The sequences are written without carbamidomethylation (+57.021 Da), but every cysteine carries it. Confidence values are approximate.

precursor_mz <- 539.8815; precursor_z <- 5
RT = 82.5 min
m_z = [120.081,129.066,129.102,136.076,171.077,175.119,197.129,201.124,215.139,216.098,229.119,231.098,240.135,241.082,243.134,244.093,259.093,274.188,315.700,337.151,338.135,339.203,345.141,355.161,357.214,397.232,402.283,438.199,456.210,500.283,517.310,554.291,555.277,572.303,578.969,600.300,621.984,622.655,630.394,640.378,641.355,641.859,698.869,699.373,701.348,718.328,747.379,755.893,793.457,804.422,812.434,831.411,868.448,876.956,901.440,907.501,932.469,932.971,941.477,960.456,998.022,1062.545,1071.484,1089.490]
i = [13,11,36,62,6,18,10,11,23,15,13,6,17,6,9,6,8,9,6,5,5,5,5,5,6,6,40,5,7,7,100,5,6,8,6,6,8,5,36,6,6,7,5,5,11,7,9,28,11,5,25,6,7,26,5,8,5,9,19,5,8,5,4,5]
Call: TNEKVELQ[Deamidated]ELNDRFANYIDKVR
Chance of being right: 0.98
Mass error: +3.6 ppm
Matched intensity: 79%
Cleavages seen: 17 of 21
Protein match: Vimentin (VIM, P08670)
Species: Homo sapiens
Neutral mass: 2694.371 Da
Order taken from the database: T1-N2, K4-V5, R13-A15
Fragment assignments:
* 517.310 = y4
* 136.076 = Y immonium
* 402.283 = y3
* 630.394 = y5
* 755.893 = y12++
* 876.956 = y14++
* 812.434 = y13++
* 215.139 = int(EL-CO)
* 941.477 = y15++
* 175.119 = y1
* 216.098 = b2
* 120.081 = F immonium
* 229.119 = int(VE)
* 701.348 = b6
* 793.457 = y6
* 201.124 = int(VE-CO)
* 243.134 = int(EL)
* 747.379 = y12-NH3++
* 932.971 = y15-NH3++
* 274.188 = y2
* 572.303 = b5
* 907.501 = y7
* 259.093 = int(Q[Deamidated]E)
* 998.022 = y16++
* 868.448 = y14-NH3++
* 456.210 = b4-NH3
* 500.283 = y4-NH3
* 641.859 = y10++ 13C
* 641.355 = y10++
* 357.214 = int(EKV)
* 231.098 = int(Q[Deamidated]E-CO)
* 397.232 = y6++
* 241.082 = int(Q[Deamidated]E-H2O)
* 315.700 = y5++
* 555.277 = b5-NH3
* 244.093 = int(NE)
* 699.373 = y11++ 13C
* 339.203 = int(EKV-H2O)
* 932.469 = y15-H2O++
* 698.869 = y11++
* 345.141 = b3
* 1062.545 = y17++
* 554.291 = b5-H2O

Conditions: The sample under study is from Homo sapiens. The sample: clinical group: histologically normal; time: fetal; material: heart; extract: basic reversed-phase peptide fractionation; method: basic reversed-phase fractionation, LTQ Orbitrap Elite; fraction: 03. Protease used: trypsin. The experiment used HCD for fragmentation.